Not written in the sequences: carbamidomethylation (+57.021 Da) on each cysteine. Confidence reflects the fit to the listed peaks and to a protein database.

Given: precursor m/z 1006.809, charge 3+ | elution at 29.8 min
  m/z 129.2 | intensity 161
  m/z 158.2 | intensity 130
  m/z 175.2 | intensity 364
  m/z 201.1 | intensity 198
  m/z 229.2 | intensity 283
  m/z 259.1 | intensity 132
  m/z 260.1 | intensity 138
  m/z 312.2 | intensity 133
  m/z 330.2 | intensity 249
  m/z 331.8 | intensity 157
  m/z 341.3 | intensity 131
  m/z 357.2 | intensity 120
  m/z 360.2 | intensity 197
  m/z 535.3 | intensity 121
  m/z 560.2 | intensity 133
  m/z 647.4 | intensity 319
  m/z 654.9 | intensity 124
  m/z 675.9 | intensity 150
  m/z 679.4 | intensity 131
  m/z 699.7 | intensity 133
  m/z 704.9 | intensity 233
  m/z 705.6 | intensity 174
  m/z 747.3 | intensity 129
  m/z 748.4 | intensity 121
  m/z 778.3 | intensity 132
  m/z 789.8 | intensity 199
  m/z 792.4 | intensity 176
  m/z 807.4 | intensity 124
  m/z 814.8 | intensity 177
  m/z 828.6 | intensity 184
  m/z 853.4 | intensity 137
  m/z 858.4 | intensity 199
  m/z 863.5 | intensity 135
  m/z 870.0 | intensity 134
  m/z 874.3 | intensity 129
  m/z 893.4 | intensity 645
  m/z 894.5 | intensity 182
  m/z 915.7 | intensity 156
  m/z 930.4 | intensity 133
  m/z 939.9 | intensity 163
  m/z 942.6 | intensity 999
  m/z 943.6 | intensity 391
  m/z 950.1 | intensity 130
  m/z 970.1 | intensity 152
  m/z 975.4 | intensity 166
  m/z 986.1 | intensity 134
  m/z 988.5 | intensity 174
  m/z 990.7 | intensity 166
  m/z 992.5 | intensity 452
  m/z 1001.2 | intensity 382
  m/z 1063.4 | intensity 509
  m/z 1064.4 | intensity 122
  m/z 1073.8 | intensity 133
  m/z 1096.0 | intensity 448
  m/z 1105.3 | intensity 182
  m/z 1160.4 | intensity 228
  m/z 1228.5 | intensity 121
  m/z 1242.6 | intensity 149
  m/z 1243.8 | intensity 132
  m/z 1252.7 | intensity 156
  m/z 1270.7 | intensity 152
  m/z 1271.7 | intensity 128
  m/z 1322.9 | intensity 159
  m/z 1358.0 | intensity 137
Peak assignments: 175.2 -> y1+, 535.3 -> y5+, 792.4 -> y8+, 893.4 -> y9+, 939.9 -> y17++, 990.7 -> y18++, 1096.0 -> y20++, 1160.4 -> y21++, 229.2 -> b2+, 330.2 -> b3+, 828.6 -> b7+, 1270.7 -> b11+, 1063.4 -> b18++, 158.2 -> y1-NH3+, 259.1 -> y2-NH3+, 312.2 -> b3-H2O+, 201.1 -> a2+, 1252.7 -> y12+ or b11-H2O+, 894.5 -> y9+ M+1, 1271.7 -> b11+ M+1
Shortlist:
#1 VETVNREPLTMHSDREDDTASVSTATR with an M+1 precursor, 0.60
#2 VETVN[+0.9840]REPLTMHSDREDDTASVSTATR, 0.05
Measured neutral mass: 3017.405 Da (M+1 peak)

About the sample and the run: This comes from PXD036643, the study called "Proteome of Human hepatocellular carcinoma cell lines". The origin of the sample is Homo sapiens. The sample: run type: fraction series; strain: HCCLM3; material: cultured cells; health: hepatocellular carcinoma; medium: DMEM with 10% fetal bovine serum; extract: whole-cell lysate tryptic peptides, high-pH reversed-phase fractionated; fraction: 3. Digestion protease: trypsin. Measured on Q Exactive HF (HCD). Expect fragment mass errors of up to 0.5 m/z.